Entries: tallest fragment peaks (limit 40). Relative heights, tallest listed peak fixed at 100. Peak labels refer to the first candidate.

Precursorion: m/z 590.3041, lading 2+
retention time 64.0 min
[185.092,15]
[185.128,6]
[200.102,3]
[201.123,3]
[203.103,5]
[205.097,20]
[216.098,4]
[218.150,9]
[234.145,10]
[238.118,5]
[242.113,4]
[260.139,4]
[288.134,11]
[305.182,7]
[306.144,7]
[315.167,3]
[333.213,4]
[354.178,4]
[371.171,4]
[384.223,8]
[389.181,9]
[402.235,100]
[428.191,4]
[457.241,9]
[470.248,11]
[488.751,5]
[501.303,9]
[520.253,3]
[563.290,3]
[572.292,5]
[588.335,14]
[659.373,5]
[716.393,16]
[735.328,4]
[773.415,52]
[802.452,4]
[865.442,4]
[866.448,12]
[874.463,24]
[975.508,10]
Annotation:
218.150  y2
305.182  y3
402.235  y4
501.303  y5
588.335  y6
659.373  y7
716.393  y8
773.415  y9
874.463  y10
975.508  y11
205.097  b2
306.144  b3
201.123  y2-NH3
384.223  y4-H2O
288.134  b3-H2O
389.181  b4-H2O
185.092  internal PS
203.103  internal TT
216.098  internal TGG
315.167  internal GASV
Peptide: GFTTGGASVPSAK
Confidence: 99%
Formula: C51H82N14O18 | Theoretical neutral mass: 1178.5932 Da | Explained intensity: 75% | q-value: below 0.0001 | Source protein: Ferrous iron transport protein B (feoB-1, Q8KBP3) | Species: Chlorobaculum tepidum | Observed mass: 1178.594 Da | Order not fixed by the main ion series: G1-F2, A12-K13

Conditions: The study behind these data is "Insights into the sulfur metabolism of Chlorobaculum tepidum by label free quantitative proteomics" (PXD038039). The sample analysed here came from Chlorobaculum tepidum TLS. Conditions of this sample: material: whole cell lysate; time: 40 hours post incubation. Protein cleavage by trypsin. How were the ions fragmented? By HCD.